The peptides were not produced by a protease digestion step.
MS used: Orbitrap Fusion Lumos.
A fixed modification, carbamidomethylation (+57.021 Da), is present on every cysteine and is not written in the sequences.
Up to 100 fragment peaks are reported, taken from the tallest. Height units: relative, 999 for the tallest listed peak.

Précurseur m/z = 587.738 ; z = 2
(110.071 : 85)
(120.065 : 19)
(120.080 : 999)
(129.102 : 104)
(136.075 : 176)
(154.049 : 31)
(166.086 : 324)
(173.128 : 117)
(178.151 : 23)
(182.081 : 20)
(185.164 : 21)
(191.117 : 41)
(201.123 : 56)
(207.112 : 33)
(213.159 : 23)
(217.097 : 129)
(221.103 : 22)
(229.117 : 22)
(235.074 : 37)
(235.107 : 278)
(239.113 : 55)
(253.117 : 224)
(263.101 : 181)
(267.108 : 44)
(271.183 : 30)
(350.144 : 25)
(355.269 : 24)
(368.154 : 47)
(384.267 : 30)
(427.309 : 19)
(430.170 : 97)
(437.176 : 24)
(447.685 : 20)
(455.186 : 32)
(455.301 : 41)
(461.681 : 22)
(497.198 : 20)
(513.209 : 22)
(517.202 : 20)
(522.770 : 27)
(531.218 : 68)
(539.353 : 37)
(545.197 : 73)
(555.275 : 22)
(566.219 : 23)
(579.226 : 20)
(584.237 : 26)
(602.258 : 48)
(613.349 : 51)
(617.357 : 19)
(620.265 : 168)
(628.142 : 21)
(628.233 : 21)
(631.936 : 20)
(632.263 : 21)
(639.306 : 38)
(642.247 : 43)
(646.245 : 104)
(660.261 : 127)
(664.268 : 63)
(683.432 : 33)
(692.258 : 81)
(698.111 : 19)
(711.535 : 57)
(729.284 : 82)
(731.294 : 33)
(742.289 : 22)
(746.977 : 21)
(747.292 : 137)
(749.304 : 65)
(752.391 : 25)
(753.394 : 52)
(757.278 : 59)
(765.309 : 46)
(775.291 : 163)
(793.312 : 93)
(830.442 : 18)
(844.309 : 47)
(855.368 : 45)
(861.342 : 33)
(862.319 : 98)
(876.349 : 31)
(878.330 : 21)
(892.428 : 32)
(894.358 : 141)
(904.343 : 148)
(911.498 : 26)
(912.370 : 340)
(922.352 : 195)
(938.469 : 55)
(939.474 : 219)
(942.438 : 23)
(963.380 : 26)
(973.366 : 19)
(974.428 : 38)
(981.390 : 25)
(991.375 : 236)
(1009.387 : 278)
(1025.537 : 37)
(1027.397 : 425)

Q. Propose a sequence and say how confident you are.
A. FDYEHTESF, 0.99

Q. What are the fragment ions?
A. immonium H (110.071); immonium F (120.080); immonium Y (136.075); y1 (166.086); int. HT-H2O (221.103); a2 (235.107); int. HT (239.113); y2 (253.117); b2 (263.101); int. EH (267.108); int. EHT-H2O (350.144); int. EHT (368.154); int. YEH (430.170); y7-H2O²⁺ (447.685); int. HTES (455.186); b7²⁺ (461.681); int. EHTE (497.198); int. YEHT (531.218); int. DYEH (545.197); precursor-NH3²⁺ (579.226); y5-H2O (602.258); y5 (620.265); a5 (664.268); b5 (692.258); y6-H2O (731.294); y6 (749.304); b6 (793.312); y7-H2O (894.358); b7-H2O (904.343); y7 (912.370); b7 (922.352); a8 (981.390); b8-H2O (991.375); b8 (1009.387); y8 (1027.397)

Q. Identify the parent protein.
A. Protocadherin-16 (DCHS1, Q96JQ0, Homo sapiens), residues 2773 to 2781.

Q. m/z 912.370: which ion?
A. The annotation at m/z 912.370 is y7, which stands for the last 7 residues (YEHTESF), charge 1+.

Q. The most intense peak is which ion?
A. The ion immonium F accounts for m/z 120.080: the immonium ion of phenylalanine.